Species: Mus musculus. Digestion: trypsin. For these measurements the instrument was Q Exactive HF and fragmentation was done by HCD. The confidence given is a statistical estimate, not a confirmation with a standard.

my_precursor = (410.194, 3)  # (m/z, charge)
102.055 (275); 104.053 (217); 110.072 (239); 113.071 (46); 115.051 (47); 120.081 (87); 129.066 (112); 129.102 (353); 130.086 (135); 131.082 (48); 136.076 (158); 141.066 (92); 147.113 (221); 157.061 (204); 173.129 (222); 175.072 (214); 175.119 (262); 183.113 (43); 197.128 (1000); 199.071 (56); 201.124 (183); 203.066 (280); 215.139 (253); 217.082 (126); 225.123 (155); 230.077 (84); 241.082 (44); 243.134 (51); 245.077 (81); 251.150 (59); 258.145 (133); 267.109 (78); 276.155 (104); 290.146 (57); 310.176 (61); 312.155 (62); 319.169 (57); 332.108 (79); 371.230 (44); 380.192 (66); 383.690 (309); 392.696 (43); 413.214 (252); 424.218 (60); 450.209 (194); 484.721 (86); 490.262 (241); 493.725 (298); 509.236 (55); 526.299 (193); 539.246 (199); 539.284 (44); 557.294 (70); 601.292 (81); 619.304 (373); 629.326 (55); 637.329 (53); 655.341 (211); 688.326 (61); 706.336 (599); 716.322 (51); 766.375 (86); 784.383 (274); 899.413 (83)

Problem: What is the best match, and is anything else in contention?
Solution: ELSDEELHEK
Match confidence: 99%

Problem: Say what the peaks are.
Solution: 147.113 -> y1, 276.155 -> y2, 413.214 -> y3, 526.299 -> y4, 655.341 -> y5, 784.383 -> y6, 392.696 -> y6²⁺, 899.413 -> y7, 450.209 -> y7²⁺, 493.725 -> y8²⁺, 243.134 -> b2, 129.102 -> y1-H2O, 130.086 -> y1-NH3, 258.145 -> y2-H2O, 637.329 -> y5-H2O, 319.169 -> y5-H2O²⁺, 766.375 -> y6-H2O, 383.690 -> y6-H2O²⁺, 484.721 -> y8-H2O²⁺, 225.123 -> b2-H2O, 312.155 -> b3-H2O, 102.055 -> a1, 215.139 -> a2, 332.108 -> int SDE, 380.192 -> int ELH, 509.236 -> int EELH, 110.072 -> imm. H

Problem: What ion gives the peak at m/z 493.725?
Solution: The signal at m/z 493.725 corresponds to y8²⁺, namely the last 8 residues (SDEELHEK), charge 2+.

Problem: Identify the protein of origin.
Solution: Interferon-induced very large GTPase 1 (Gvin1, Q80SU7), residues 1885 to 1894.

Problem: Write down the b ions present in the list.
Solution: b2.

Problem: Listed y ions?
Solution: y1, y2, y3, y4, y5, y6, y7 and y8.